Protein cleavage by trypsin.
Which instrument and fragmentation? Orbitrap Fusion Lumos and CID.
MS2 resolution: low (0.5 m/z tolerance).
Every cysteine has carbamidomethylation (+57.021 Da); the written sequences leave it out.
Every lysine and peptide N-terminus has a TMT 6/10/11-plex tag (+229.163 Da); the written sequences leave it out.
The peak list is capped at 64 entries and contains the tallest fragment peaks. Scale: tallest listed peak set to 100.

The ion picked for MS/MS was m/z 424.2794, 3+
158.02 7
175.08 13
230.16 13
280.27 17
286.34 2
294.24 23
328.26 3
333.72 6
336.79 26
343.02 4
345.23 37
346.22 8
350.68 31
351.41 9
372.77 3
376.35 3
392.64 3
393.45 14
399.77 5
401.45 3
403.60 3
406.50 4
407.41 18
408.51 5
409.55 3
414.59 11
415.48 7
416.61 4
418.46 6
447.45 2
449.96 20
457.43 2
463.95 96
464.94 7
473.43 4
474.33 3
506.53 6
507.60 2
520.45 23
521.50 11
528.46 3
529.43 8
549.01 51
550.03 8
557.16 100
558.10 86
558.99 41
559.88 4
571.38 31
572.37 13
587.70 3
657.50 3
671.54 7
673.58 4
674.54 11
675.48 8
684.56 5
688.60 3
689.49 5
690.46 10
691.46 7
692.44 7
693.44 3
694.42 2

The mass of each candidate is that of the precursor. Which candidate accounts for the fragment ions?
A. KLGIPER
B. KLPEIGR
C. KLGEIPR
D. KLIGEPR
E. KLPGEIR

Which one? B, KLPEIGR. The matched b and y ions number 10 for A, 14 for B, 9 for C, 11 for D and 11 for E.

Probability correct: 99%
Peak labels: 175.08 (y1+) | 294.24 (b1++) | 345.23 (y3+) | 350.68 (b2++) | 463.95 (b4++) | 520.45 (b5++) | 549.01 (b6++) | 571.38 (y5+) | 572.37 (y5+ iso1)